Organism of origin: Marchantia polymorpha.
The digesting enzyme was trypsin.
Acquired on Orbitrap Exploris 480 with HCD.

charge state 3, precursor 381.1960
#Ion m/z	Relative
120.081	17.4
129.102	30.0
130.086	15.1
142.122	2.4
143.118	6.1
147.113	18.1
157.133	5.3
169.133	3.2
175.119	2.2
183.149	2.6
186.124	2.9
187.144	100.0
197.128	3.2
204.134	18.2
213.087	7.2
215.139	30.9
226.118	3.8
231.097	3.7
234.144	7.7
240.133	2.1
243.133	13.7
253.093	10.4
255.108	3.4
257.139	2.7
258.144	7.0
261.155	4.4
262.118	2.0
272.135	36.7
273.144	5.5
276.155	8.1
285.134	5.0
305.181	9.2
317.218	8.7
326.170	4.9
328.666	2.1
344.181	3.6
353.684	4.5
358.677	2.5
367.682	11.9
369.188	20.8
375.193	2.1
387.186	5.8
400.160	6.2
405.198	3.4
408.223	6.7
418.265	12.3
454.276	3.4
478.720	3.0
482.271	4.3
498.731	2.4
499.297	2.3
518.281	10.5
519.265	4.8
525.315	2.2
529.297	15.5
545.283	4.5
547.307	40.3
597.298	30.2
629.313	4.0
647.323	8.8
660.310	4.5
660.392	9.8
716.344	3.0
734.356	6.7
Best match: RDPLDHFNK
Confidence: high, 99%
Close rivals: none
PTMs: none | Cleavages seen: 7 of 8 | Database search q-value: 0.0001 | Organism: Marchantia polymorpha | Neutral mass: 1140.566 Da | Residues whose order the peaks leave open: R1-D2
Matched peaks:
- imm. F, 120.081
- y1-18, 129.102
- y1-17, 130.086
- y1, 147.113
- b2-17, 255.108
- y2, 261.155
- b2, 272.135
- y4^2, 273.144
- int. DPL, 326.170
- b6-18^2, 358.677
- b6^2, 367.682
- b3, 369.188
- precursor-18^3, 375.193
- int. DHF, 400.160
- y3, 408.223
- a4, 454.276
- b4, 482.271
- y4, 545.283
- b5, 597.298
- y5, 660.310
- b6-18, 716.344
- b6, 734.356